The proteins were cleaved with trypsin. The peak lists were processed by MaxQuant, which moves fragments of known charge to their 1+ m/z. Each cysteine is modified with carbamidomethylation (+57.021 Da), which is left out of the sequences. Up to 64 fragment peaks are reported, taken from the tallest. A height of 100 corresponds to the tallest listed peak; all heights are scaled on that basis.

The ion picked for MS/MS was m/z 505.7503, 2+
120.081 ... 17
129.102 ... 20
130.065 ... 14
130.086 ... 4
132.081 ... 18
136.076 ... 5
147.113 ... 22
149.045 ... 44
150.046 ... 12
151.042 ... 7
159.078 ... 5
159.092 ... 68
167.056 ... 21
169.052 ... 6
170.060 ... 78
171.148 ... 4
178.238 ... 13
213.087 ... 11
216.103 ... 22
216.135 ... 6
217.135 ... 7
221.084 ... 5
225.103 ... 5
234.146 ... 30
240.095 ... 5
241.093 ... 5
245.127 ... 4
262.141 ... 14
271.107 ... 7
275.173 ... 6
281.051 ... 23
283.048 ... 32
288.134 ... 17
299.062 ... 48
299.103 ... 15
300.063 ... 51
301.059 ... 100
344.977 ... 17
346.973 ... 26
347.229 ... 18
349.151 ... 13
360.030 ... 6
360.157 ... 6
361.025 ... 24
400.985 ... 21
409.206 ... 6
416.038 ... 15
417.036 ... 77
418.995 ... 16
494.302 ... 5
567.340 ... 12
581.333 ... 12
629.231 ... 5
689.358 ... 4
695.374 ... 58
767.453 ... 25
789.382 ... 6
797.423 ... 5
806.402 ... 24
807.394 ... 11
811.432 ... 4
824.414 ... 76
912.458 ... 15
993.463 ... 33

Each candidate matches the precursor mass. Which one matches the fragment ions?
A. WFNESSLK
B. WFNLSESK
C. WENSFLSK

C, which is WENSFLSK. Matched b and y ions: 3 for A, 3 for B and 7 for C.

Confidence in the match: 99%
Peak annotations:
m/z 120.081: immonium F
m/z 129.102: y1-H2O
m/z 130.086: y1-NH3
m/z 147.113: y1
m/z 159.092: immonium W
m/z 216.135: y2-H2O
m/z 234.146: y2
m/z 288.134: a2
m/z 347.229: y3
m/z 349.151: internal NSF
m/z 494.302: y4
m/z 581.333: y5
m/z 695.374: y6
m/z 806.402: y7-H2O
m/z 807.394: y7-NH3
m/z 824.414: y7